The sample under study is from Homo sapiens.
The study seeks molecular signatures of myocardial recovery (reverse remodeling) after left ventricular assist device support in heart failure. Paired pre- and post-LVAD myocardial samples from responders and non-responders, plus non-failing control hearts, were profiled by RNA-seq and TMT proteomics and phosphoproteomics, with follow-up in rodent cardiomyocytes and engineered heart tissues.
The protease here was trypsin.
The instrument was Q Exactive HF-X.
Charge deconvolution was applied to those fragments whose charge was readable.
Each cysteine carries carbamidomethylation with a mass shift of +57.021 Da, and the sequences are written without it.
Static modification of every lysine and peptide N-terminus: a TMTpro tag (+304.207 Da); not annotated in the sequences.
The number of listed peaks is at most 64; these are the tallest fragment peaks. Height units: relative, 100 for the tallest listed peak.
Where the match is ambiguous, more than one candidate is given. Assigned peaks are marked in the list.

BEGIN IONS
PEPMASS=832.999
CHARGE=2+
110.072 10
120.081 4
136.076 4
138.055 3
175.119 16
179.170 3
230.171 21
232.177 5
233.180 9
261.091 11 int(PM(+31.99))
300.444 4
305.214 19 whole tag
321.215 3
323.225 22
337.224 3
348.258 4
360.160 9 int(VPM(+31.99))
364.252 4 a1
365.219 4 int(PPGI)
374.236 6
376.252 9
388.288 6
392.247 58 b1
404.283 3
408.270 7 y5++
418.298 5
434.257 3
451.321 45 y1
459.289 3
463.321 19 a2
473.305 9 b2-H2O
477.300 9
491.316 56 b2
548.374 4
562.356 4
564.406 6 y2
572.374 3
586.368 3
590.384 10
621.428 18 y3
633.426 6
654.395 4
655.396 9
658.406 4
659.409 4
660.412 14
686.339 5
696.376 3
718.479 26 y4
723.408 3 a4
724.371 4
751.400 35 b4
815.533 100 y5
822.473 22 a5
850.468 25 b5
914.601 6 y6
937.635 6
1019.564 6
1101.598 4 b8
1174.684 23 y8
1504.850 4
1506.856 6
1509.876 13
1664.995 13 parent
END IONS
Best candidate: SVPM(+31.99)VPPGIK
Match probability: 85%
Could also be: anything else (confidence 15%)
Chemical formula: C63[13C]14H131N13[15N]4O20S
Calculated monoisotopic mass: 1663.9828 Da
Share of listed intensity explained: 66%
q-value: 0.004
From protein: Lumican (LUM, P51884)
Species: Homo sapiens
Precursor neutral mass: 1663.983 Da
Order not shown by the fragments: P3-M4